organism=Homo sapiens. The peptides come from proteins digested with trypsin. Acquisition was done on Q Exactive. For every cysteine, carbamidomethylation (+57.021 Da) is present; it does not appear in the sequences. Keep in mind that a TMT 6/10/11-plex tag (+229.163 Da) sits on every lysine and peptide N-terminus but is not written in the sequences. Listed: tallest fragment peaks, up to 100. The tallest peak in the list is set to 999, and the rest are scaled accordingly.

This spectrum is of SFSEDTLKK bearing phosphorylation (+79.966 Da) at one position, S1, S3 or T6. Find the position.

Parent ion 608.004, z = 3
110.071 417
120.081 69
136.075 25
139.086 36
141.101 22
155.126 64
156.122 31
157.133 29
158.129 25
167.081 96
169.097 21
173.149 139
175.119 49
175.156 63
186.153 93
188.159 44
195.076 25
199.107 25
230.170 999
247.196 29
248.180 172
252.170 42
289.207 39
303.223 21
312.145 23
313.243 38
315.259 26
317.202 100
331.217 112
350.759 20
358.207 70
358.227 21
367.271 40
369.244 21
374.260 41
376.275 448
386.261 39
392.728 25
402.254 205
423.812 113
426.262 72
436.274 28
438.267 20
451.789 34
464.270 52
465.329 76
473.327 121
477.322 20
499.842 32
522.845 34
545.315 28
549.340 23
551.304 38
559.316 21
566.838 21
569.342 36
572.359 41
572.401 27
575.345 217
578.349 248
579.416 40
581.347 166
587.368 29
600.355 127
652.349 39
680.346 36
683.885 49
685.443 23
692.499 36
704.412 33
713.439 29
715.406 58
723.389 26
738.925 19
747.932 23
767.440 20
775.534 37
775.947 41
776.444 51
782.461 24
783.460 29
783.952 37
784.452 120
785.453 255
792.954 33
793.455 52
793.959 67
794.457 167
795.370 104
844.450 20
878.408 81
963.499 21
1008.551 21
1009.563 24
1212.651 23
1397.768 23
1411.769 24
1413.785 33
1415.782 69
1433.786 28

Assigned site T6: SFSEDT(ph)LKK. It is T6, and not S3, that fits b3 at 551.304, b4 at 680.346 and b5 at 795.370. On the basis of b1 at 317.202, b2 at 464.270 and b5 at 795.370, the site that fits is T6, not S1.

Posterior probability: 0.99
Fragment assignments:
F immonium 120.081
tag ion 230.170
a1 289.207
b1 317.202
y2^2 367.271
y1 376.275
y3^2 423.812
a2 436.274
b2 464.270
y4-H3PO4^2 465.329
y5-H3PO4^2 522.845
b3 551.304
p-H3PO4^3 575.345
y6-H3PO4^2 587.368
a4 652.349
b4 680.346
y8-H3PO4^2 704.412
b5 795.370
b6-H3PO4 878.408